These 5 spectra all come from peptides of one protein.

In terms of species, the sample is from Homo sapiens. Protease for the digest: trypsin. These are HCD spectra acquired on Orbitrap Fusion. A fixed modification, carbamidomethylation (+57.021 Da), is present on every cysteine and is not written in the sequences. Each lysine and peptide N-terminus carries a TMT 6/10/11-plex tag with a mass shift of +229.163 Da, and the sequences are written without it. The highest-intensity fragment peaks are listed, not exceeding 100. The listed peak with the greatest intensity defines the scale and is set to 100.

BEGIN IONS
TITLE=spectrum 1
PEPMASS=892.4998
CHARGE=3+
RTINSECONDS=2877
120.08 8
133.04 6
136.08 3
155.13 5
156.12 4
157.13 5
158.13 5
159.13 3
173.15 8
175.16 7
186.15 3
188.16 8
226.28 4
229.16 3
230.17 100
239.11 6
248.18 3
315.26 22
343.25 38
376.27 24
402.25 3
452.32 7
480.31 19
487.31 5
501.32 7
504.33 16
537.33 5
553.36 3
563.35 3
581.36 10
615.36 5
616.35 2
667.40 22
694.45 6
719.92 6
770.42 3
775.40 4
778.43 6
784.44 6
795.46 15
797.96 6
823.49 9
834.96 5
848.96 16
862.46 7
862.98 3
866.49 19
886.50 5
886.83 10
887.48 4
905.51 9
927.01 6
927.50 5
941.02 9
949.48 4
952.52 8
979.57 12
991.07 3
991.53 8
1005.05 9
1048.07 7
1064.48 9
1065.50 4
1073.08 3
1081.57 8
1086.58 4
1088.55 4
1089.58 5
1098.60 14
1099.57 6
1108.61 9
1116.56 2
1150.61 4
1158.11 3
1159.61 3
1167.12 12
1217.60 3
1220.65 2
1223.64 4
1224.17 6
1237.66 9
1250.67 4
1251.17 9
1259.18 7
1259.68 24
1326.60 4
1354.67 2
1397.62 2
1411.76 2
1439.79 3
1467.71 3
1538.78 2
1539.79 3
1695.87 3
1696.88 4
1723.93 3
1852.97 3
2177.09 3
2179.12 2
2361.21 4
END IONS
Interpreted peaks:
| m/z | ion |
|---|---|
| 136.08 | immonium Y |
| 230.17 | whole tag |
| 239.11 | HT internal |
| 315.26 | a1 |
| 343.25 | b1 |
| 376.27 | y1 |
| 452.32 | a2 |
| 480.31 | b2 |
| 487.31 | y2-NH3 |
| 504.33 | y2 |
| 553.36 | a3 |
| 563.35 | b3-H2O |
| 581.36 | b3 |
| 667.40 | y3 |
| 694.45 | b4 |
| 719.92 | b8 2+ |
| 778.43 | y4-NH3 |
| 784.44 | b9 2+ |
| 795.46 | y4 |
| 797.96 | y9 2+ |
| 823.49 | b5 |
| 848.96 | b10 2+ |
| 866.49 | y5 |
| 886.50 | parent-H2O 3+ |
| 886.83 | parent-NH3 3+ |
| 905.51 | b11 2+ |
| 927.01 | y11 2+ |
| 941.02 | b12 2+ |
| 952.52 | b6 |
| 979.57 | y6 |
| 991.53 | y12 2+ |
| 1005.05 | b13 2+ |
| 1048.07 | y13 2+ |
| 1081.57 | b7 |
| 1086.58 | b14 2+ |
| 1089.58 | y14-H2O 2+ |
| 1098.60 | y14 2+ |
| 1108.61 | y7 |
| 1150.61 | b15 2+ |
| 1158.11 | y15-H2O 2+ |
| 1167.12 | y15 2+ |
| 1237.66 | y8 |
| 2179.12 | y14-NH3 |
ID: LHTLEEEKEELAQYQK
Probability: 99%

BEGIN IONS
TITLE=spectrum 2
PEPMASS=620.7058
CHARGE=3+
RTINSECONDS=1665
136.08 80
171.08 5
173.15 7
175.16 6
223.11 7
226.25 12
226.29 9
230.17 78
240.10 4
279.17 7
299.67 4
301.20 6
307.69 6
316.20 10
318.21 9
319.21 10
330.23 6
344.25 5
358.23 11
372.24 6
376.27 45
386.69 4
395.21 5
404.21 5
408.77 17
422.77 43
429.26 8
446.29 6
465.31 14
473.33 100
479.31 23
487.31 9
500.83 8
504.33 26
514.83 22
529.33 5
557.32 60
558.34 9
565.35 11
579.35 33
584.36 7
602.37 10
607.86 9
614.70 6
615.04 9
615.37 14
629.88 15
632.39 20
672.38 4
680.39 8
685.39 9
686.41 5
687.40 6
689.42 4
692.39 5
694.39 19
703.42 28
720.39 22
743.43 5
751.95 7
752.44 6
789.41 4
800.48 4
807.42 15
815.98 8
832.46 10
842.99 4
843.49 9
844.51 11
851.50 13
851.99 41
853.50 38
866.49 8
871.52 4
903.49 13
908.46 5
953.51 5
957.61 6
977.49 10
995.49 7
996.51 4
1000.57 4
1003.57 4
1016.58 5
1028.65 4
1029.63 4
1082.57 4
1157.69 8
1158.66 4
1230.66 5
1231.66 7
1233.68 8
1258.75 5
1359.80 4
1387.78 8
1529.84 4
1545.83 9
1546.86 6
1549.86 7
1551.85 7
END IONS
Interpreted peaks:
| m/z | ion |
|---|---|
| 230.17 | whole tag |
| 330.23 | a1 |
| 358.23 | b1 |
| 376.27 | y1 |
| 422.77 | b3 2+ |
| 473.33 | y2 |
| 479.31 | b4 2+ |
| 514.83 | b5 2+ |
| 579.35 | b6 2+ |
| 584.36 | y3-H2O |
| 602.37 | y3 |
| 614.70 | parent-H2O 3+ |
| 615.04 | parent-NH3 3+ |
| 615.37 | parent-NH3 3+ iso1 |
| 629.88 | b7 2+ |
| 685.39 | b8-H2O 2+ |
| 694.39 | b8 2+ |
| 703.42 | y4 |
| 743.43 | y9-NH3 2+ |
| 751.95 | y9 2+ |
| 832.46 | y5 |
| 903.49 | y6 |
| 957.61 | b4 |
| 1016.58 | y7 |
| 1028.65 | b5 |
| 1157.69 | b6 |
| 1258.75 | b7 |
| 1387.78 | b8 |
ID: QKELAETEPK
Probability: 99%

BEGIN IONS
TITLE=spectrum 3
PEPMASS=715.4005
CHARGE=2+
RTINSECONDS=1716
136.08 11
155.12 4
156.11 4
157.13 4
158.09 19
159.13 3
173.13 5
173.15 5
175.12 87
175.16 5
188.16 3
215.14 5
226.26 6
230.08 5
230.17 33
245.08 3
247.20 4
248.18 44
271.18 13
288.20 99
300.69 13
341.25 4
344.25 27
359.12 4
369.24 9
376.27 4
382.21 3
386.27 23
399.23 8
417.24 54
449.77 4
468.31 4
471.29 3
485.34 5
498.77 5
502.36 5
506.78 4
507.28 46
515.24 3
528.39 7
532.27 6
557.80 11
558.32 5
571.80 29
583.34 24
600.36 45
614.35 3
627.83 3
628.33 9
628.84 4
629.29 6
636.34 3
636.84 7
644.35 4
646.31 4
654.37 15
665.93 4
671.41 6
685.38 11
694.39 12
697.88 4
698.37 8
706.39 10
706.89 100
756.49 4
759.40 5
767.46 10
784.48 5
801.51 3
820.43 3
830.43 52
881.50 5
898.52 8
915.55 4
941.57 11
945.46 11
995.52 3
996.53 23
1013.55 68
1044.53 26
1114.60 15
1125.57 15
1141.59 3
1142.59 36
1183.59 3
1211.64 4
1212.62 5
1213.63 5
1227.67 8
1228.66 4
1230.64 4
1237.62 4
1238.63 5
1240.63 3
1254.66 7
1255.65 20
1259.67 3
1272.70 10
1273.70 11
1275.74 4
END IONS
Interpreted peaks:
| m/z | ion |
|---|---|
| 158.09 | y1-NH3 |
| 175.12 | y1 |
| 230.08 | ND internal |
| 230.17 | whole tag |
| 245.08 | DE internal |
| 271.18 | y2-NH3 |
| 288.20 | y2 |
| 359.12 | NDE internal |
| 386.27 | b1 |
| 399.23 | y3-H2O |
| 417.24 | y3 |
| 449.77 | b6 2+ |
| 468.31 | b2-NH3 |
| 485.34 | b2 |
| 498.77 | b7-NH3 2+ |
| 507.28 | b7 2+ |
| 515.24 | y4-NH3 |
| 532.27 | y4 |
| 571.80 | b8 2+ |
| 583.34 | b3-NH3 |
| 600.36 | b3 |
| 646.31 | y5 |
| 654.37 | b4-NH3 |
| 706.39 | parent-H2O 2+ |
| 706.89 | parent-NH3 2+ |
| 756.49 | a5 |
| 759.40 | y6 |
| 767.46 | b5-NH3 |
| 784.48 | b5 |
| 830.43 | y7 |
| 881.50 | b6-NH3 |
| 898.52 | b6 |
| 945.46 | y8 |
| 996.53 | b7-NH3 |
| 1013.55 | b7 |
| 1044.53 | y9 |
| 1114.60 | a8 |
| 1125.57 | b8-NH3 |
| 1142.59 | b8 |
ID: RVDALNDEIR
Probability: 99%

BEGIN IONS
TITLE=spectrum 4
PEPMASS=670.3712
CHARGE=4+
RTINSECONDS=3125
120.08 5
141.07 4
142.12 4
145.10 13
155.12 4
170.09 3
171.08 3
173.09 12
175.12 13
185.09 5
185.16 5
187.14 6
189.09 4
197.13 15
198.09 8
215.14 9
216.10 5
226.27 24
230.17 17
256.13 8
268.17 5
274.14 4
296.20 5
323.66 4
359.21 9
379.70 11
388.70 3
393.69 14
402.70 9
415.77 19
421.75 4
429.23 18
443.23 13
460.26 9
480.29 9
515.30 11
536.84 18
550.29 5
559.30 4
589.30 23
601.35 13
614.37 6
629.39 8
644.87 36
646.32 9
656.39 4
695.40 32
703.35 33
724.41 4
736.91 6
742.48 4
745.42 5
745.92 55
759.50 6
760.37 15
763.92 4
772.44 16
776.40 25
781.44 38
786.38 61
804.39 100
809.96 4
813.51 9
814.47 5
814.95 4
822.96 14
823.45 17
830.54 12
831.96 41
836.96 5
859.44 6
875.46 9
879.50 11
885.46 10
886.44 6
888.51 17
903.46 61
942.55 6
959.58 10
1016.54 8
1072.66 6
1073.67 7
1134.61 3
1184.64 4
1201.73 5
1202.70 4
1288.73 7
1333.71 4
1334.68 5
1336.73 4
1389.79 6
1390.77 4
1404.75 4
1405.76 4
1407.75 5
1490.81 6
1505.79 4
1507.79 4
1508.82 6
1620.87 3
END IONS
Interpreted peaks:
| m/z | ion |
|---|---|
| 145.10 | TA-CO internal |
| 171.08 | TS-H2O internal |
| 173.09 | TA internal |
| 175.12 | y1 |
| 187.14 | LT-CO internal |
| 189.09 | TS internal |
| 197.13 | LT-H2O internal |
| 198.09 | GGT-H2O internal |
| 215.14 | LT internal |
| 216.10 | GGT internal |
| 230.17 | whole tag |
| 256.13 | TAT-H2O internal |
| 274.14 | TAT internal |
| 359.21 | b1 |
| 415.77 | y5 2+ |
| 460.26 | b2 |
| 480.29 | y6 2+ |
| 536.84 | y7 2+ |
| 589.30 | b3 |
| 601.35 | y8 2+ |
| 629.39 | y3-NH3 |
| 644.87 | y9 2+ |
| 646.32 | b4 |
| 695.40 | y10 2+ |
| 703.35 | b5 |
| 736.91 | y11-H2O 2+ |
| 742.48 | y4-NH3 |
| 745.92 | y11 2+ |
| 759.50 | y4 |
| 772.44 | y12-H2O 2+ |
| 776.40 | a6 |
| 781.44 | y12 2+ |
| 786.38 | b6-H2O |
| 804.39 | b6 |
| 813.51 | y5-NH3 |
| 822.96 | y13-H2O 2+ |
| 823.45 | y13-NH3 2+ |
| 830.54 | y5 |
| 831.96 | y13 2+ |
| 875.46 | a7 |
| 879.50 | y14-H2O 2+ |
| 885.46 | b7-H2O |
| 888.51 | y14 2+ |
| 903.46 | b7 |
| 942.55 | y6-NH3 |
| 959.58 | y6 |
| 1016.54 | b8 |
| 1072.66 | y7 |
| 1073.67 | y7 iso1 |
| 1288.73 | y9 |
| 1389.79 | y10 |
ID: ETEGGTVLTATTSELEAINKR
Probability: 99%

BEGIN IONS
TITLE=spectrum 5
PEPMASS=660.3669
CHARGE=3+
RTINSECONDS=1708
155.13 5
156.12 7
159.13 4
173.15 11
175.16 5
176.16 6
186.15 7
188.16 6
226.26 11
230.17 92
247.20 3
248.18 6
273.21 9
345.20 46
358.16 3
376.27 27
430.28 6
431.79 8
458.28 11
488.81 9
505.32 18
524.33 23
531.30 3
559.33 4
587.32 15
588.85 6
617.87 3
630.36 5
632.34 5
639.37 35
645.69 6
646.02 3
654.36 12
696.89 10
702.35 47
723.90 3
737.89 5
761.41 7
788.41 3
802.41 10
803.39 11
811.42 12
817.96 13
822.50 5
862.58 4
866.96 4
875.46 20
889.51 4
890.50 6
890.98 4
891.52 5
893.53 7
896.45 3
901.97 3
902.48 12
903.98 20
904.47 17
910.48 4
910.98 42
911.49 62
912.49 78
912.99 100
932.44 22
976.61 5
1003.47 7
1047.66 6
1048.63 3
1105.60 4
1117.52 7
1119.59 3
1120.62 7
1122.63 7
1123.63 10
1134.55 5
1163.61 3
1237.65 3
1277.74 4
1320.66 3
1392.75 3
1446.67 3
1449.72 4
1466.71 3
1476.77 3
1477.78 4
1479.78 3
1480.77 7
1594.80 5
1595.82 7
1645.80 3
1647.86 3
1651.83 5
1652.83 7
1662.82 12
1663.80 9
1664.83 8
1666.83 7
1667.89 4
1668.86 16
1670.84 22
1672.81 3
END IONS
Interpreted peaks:
| m/z | ion |
|---|---|
| 230.17 | whole tag |
| 345.20 | b1 |
| 358.16 | LED internal |
| 376.27 | y1 |
| 430.28 | a2 |
| 431.79 | y3 2+ |
| 458.28 | b2 |
| 488.81 | y4 2+ |
| 505.32 | y2 |
| 524.33 | y5 2+ |
| 559.33 | a3 |
| 587.32 | b3 |
| 588.85 | y6 2+ |
| 630.36 | y7-H2O 2+ |
| 639.37 | y7 2+ |
| 654.36 | parent-H2O 3+ |
| 696.89 | y8 2+ |
| 702.35 | b4 |
| 737.89 | b9 2+ |
| 761.41 | y9 2+ |
| 802.41 | b10 2+ |
| 803.39 | b5 |
| 817.96 | y10 2+ |
| 862.58 | y3 |
| 932.44 | b6 |
| 976.61 | y4 |
| 1003.47 | b7 |
| 1047.66 | y5 |
| 1117.52 | b8 |
| 1277.74 | y7 |
ID: DLEDTEANKEK
Probability: 99%

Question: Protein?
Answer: Structural maintenance of chromosomes protein 3 (SMC3, Q9UQE7).

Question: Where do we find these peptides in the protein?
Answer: LHTLEEEKEELAQYQK (200-215), QKELAETEPK (341-350), DLEDTEANKEK (419-429), RVDALNDEIR (796-805), ETEGGTVLTATTSELEAINKR (852-872).

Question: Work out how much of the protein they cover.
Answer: 6% coverage, from 68 of 1217 residues.